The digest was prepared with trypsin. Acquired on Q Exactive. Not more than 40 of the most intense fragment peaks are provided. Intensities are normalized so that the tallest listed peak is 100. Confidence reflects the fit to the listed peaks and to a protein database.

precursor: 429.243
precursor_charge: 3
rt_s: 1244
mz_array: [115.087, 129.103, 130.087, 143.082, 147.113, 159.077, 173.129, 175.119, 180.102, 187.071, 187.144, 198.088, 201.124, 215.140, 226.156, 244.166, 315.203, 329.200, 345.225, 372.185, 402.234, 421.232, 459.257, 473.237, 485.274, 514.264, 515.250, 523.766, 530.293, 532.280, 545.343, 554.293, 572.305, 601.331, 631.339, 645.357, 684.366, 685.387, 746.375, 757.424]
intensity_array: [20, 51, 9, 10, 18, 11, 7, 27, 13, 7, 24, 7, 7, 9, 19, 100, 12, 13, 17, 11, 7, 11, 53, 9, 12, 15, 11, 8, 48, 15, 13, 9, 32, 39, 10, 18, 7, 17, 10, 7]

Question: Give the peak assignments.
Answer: y1+ +K 147.11, y2+ +P 244.17, y3+ +A 315.20, y4+ +S 402.23, y5+ +G 459.26, y6+ +A 530.29, y7+ +A 601.33, b2+ +VT 201.12, b6+ 572.31, b7+ +L 685.39, y1-H2O+ 129.10, y1-NH3+ 130.09, y2-H2O+ 226.16, b6-H2O+ 554.29, a2+ 173.13, int. AA-CO 115.09, int. AA 143.08, int. SA 159.08, int. DA 187.07, int. KGDA 372.19

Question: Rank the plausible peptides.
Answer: {"VTKGDALAAGSAPK": "99%"}